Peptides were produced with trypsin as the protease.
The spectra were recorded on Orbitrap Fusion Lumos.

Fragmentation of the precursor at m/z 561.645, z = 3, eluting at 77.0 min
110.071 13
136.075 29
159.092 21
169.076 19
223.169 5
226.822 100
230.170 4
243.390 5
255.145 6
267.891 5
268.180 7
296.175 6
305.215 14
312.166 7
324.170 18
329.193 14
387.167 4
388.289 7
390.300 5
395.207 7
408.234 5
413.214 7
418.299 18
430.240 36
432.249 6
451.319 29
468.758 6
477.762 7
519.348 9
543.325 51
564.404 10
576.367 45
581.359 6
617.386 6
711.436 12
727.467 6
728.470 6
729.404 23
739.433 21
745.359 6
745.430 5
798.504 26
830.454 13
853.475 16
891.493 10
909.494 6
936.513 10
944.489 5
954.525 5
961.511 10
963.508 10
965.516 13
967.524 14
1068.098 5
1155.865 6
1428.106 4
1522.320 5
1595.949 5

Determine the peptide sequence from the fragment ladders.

The precursor sits at m/z 561.645 with charge 3+, so the neutral mass is 1681.913 Da.

Take water plus a proton (19.018) as the start and read the y series from the C-terminus:
y? 329.193: +310.175 = a stretch of undetermined residues
y? 430.240: +101.047 = T
y? 543.325: +113.085 = L/I
y? 729.404: +186.079 = W
y? 830.454: +101.050 = T
y? 944.489: +114.035 = N
Difference between MH+ and the last y ion: 738.43 = a stretch of undetermined residues

b fragments, read from the N-terminus, starting with one proton (1.007):
b1 418.299: +417.292 = L/I with the terminal +304.21
b2 519.348: +101.049 = T
b3 576.367: +57.019 = G
b4 739.433: +163.066 = Y
b5 853.475: +114.042 = N
b6 954.525: +101.050 = T

Combined: [TMTpro]-LTGYNTWLT{310.175}. These steps give only the mass of each gap. L = Leu or Ile.

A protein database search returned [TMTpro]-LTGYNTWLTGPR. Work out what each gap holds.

310.175 = GPR (calculated 310.175)
The peptide's calculated mass is 1681.911 Da.

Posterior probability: 0.99
Ions assigned: 329.193 = y3, 430.240 = y4, 543.325 = y5, 729.404 = y6, 830.454 = y7, 944.489 = y8, 418.299 = b1, 519.348 = b2, 576.367 = b3, 739.433 = b4, 853.475 = b5, 954.525 = b6, 255.145 = y2-NH3, 312.166 = y3-NH3, 413.214 = y4-NH3, 936.513 = b6-H2O, 390.300 = a1, 711.436 = a4, 136.075 = Imm-Y, 159.092 = Imm-W, 305.215 = intact tag